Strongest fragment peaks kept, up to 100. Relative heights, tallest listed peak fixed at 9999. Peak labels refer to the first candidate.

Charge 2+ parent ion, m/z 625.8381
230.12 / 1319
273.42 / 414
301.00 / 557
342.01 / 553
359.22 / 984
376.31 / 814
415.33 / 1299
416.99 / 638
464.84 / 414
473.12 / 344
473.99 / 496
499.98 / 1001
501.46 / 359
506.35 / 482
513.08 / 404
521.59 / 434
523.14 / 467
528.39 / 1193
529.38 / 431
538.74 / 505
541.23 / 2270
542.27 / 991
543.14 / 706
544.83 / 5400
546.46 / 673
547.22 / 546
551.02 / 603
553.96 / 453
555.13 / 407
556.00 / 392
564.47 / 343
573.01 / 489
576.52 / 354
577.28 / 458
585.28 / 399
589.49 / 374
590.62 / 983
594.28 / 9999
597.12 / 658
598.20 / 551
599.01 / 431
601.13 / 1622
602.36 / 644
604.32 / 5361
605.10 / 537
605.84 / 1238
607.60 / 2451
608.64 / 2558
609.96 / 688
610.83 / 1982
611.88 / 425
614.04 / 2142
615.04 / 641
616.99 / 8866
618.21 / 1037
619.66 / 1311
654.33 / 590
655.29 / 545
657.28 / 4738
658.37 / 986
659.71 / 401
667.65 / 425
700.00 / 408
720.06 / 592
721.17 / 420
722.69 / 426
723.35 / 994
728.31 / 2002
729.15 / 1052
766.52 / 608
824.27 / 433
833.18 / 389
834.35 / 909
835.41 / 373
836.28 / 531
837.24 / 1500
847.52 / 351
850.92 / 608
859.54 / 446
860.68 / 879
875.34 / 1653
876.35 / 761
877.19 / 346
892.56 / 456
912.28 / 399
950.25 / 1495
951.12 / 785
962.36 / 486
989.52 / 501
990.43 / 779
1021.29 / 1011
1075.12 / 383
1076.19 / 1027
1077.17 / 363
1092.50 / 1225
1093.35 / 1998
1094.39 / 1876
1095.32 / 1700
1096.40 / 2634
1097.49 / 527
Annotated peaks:
y3 +NSR: 376.31
y4 +F: 523.14
y5 +A: 594.28
y6 +E: 723.35
y7 +I: 836.28
y8 +N: 950.25
b1 +(+229.16)-A: 301.00
b2 +N: 415.33
b3 +I: 528.39
b4 +E: 657.28
b5 +A: 728.31
b6 +F: 875.34
b7 +N: 989.52
prec-H2O++: 616.99
b3 iso1: 529.38
b4 iso1: 658.37
b5 iso1: 729.15
b6 iso1: 876.35
y8 iso1: 951.12
Shortlist: {"(+229.16)-ANIEAFNSR": 0.99}
Mods: a TMT 6/10/11-plex tag on the N-terminus | Calculated monoisotopic mass: 1249.6618 Da | Precursor error: -0.1 ppm | Share of listed intensity explained: 35% | Cleavages seen: 7 of 8 | Measured neutral mass: 1249.662 Da | Stretches of unproven order: S8-R9

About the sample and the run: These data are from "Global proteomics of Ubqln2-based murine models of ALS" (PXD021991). The study's record names Homo sapiens and Mus musculus. Urea lysis, reduction/alkylation, methanol-chloroform precipitation, LysC/trypsin digestion, TMT10-plex labelling, basic-pH reversed-phase fractionation (12 fractions), nanoLC C18 with SPS-MS3 on an Orbitrap Fusion. For digestion, trypsin was used. Fragmentation by CID. Expect fragment mass errors of up to 0.5 m/z.